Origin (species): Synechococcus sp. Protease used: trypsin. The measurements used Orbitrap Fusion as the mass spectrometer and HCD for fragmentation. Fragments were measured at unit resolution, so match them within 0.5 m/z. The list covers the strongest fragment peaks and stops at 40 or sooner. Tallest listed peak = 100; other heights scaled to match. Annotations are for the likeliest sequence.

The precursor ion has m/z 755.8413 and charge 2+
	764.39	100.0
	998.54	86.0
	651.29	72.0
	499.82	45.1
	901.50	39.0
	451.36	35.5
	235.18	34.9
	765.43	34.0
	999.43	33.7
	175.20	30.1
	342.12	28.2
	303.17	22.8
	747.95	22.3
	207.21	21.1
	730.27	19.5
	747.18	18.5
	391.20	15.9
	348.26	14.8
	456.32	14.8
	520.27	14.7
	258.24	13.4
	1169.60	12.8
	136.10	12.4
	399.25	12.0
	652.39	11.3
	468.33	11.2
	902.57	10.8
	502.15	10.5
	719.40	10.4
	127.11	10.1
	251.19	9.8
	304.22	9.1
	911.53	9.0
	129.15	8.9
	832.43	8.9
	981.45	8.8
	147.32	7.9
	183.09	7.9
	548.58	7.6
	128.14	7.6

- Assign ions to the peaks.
  175.20 y1 +R, 304.22 y2 +E, 391.20 y3 +S, 520.27 y4 +E, 651.29 y5 +M, 764.39 y6 +I, 901.50 y7 +H, 451.36 y7(2+), 998.54 y8 +P, 499.82 y8(2+), 1169.60 y10 +GN, 342.12 b3 +[Gln->pyro-Glu]-QVM, 399.25 b4 +G, 981.45 y8-NH3, 730.27 b7-NH3, 183.09 a2, 719.40 a7, 832.43 a8, 652.39 y5+i, 765.43 y6+i, 902.57 y7+i, 999.43 y8+i

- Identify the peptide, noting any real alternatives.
  1. [Gln->pyro-Glu]-QVMGNPHIMESER: 99%

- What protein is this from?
  Phycobilisome linker polypeptide (C7K08_00720, A0A2P7EIA9, Synechococcus lacustris), residues 309 to 321.

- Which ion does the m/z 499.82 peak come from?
  What appears at m/z 499.82 is y8(2+), namely the last 8 residues (PHIMESER), charge 2+.

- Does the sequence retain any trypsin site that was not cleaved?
  No.